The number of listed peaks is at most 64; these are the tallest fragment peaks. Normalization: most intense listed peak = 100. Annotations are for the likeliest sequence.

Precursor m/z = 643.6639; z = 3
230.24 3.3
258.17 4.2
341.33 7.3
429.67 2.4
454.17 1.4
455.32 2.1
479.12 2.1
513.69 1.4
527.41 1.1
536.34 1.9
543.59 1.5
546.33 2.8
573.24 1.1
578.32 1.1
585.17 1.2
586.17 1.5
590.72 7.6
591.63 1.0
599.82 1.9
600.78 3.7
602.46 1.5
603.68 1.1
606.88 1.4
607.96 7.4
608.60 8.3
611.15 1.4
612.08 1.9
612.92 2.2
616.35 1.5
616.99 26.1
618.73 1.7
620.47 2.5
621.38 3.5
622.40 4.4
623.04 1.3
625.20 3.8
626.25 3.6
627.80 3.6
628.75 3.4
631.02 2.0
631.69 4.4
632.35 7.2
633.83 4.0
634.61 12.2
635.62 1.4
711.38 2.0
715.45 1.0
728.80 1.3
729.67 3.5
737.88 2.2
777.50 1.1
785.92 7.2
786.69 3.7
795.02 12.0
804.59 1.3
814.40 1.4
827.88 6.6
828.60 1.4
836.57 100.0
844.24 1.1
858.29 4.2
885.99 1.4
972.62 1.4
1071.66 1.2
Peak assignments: 230.24: a2; 258.17: b2; 455.32: y4; 737.88: b12²⁺; 795.02: b13²⁺; 836.57: y14²⁺
Suggested sequence: [Carbamidomethyl]-TVTIKEDQVM[Oxidation]QQNPPK
P(correct): 80%
Precursor neutral mass: 1927.970 Da

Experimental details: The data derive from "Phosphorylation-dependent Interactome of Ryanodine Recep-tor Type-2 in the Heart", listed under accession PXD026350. The sample was obtained from Mus musculus. The study maps proteins that bind the cardiac ryanodine receptor RyR2 in mouse ventricles and asks how phosphorylation at serine 2814 changes these interactions. Wild-type ventricular lysates were pulled down with anti-RyR2 antibody, IgG isotype control or beads only. Parallel anti-RyR2 pull-downs were done from wild-type, S2814A (non-phosphorylatable) and S2814D (phosphomimetic) knock-in mice. Sample details: material: heart ventricle lysate; treatment: anti-RyR2 antibody. Protease for the digest: trypsin. Which instrument and fragmentation? LTQ Orbitrap Discovery and CID. Fragment tolerance: 0.5 m/z.